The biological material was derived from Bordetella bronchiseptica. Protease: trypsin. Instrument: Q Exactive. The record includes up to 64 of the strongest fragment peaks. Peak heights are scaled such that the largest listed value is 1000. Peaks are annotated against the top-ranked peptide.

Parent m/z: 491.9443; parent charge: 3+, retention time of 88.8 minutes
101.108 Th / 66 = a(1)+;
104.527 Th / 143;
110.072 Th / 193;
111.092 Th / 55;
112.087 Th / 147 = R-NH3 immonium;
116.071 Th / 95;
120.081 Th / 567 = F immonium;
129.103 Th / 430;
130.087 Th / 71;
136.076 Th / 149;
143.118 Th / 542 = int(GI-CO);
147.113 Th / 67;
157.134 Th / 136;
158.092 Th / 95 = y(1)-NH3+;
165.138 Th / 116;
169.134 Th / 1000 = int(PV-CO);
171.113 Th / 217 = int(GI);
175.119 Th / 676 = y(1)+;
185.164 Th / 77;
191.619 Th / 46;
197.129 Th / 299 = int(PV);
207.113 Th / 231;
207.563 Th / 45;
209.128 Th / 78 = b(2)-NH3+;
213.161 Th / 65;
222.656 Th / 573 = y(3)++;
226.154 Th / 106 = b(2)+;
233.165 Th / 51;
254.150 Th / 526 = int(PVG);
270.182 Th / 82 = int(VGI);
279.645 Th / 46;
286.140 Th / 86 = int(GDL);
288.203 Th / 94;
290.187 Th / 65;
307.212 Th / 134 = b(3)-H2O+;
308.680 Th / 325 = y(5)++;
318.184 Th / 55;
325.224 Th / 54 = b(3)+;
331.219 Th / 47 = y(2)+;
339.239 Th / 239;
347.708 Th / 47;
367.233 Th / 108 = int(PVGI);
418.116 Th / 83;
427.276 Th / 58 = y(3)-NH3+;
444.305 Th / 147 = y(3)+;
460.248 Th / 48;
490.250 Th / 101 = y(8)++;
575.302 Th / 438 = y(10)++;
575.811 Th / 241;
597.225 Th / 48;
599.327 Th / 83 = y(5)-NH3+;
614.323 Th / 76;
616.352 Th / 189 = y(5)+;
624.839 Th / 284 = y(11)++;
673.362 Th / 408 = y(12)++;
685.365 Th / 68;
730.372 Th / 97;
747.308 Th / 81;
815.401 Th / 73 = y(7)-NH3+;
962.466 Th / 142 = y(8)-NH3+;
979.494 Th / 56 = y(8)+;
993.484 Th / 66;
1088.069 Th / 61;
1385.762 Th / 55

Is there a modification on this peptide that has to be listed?
No, none.

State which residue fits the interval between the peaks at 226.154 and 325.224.
The residue matching the gap of 99.070 is valine (V), residue mass 99.068.

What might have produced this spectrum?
{"KPVGIFTDGDLRR": 0.99}

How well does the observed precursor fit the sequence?
Error +0.8 ppm vs. calculated m/z 491.9439.

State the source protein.
Sugar isomerase, KpsF/GutQ family (L490_4324, A0ABR4RL73), residues 248 to 260.

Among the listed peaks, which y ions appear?
y1, y2, y3, y5, y8, y10, y11 and y12.